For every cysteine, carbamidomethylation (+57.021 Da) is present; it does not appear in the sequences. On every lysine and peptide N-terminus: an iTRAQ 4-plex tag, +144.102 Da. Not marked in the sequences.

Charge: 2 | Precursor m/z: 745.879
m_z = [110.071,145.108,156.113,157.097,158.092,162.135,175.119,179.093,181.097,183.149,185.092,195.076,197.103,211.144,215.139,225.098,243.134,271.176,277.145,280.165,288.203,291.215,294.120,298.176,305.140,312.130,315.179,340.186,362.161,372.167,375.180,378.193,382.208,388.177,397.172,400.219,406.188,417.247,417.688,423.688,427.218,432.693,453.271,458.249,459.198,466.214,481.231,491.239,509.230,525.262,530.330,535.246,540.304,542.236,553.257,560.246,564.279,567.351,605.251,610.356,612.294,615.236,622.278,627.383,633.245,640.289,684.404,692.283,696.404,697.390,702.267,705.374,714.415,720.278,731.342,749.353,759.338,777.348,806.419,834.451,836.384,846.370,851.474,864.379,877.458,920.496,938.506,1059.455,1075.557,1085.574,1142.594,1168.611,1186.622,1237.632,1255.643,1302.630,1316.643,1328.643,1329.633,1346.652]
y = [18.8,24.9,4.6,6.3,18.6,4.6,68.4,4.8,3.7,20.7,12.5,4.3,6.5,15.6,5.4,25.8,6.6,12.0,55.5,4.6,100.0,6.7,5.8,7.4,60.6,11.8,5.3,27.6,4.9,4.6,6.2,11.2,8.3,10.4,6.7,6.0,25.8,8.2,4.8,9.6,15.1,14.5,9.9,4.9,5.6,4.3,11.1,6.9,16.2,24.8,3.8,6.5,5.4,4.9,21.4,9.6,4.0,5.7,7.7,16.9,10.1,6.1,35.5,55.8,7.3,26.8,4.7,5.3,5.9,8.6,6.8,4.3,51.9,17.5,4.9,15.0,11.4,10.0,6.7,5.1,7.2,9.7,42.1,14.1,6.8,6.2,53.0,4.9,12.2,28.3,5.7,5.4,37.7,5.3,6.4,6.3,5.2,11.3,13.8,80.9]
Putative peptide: CTFSHSPIELR 99%
Calculated monoisotopic mass: 1489.7469 Da; Explained intensity: 76%; Bonds covered: 10 of 10; Neutral mass: 1489.743 Da; Order taken from the database: none
Assigned peaks: imm H 110.071, tag ion 145.108, int(SP-CO) 157.097, y1-NH3 158.092, y1 175.119, int(PI-CO) 183.149, int(SP) 185.092, int(SH-CO) 197.103, int(PI) 211.144, int(IE-CO) 215.139, int(SH) 225.098, int(IE) 243.134, y2-NH3 271.176, a1 277.145, int(SPI-H2O) 280.165, y2 288.203, int(SHS-H2O) 294.120, int(SPI) 298.176, b1 305.140, int(SHS) 312.130, int(PIE) 340.186, int(FSH) 372.167, a2 378.193, b2-H2O 388.177, y3-NH3 400.219, b2 406.188, y3 417.247, b6-H2O++ 423.688, int(SPIE) 427.218, b6++ 432.693, int(PIEL) 453.271, int(FSHS) 459.198, a3 525.262, y4 530.330, b3-H2O 535.246, b3 553.257, y5-NH3 610.356, a4 612.294, b4-H2O 622.278, y5 627.383, b4 640.289, y6-H2O 696.404, y6-NH3 697.390, y6 714.415, a5 749.353, b5-H2O 759.338, b5 777.348, y7-NH3 834.451, a6 836.384, b6-H2O 846.370, y7 851.474, b6 864.379, y8-H2O 920.496, y8 938.506, y9 1085.574, y10-H2O 1168.611, y10 1186.622, b10 1316.643

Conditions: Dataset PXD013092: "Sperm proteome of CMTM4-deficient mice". The sample originates from Mus musculus. enzyme=trypsin. Acquisition instrument: Q Exactive.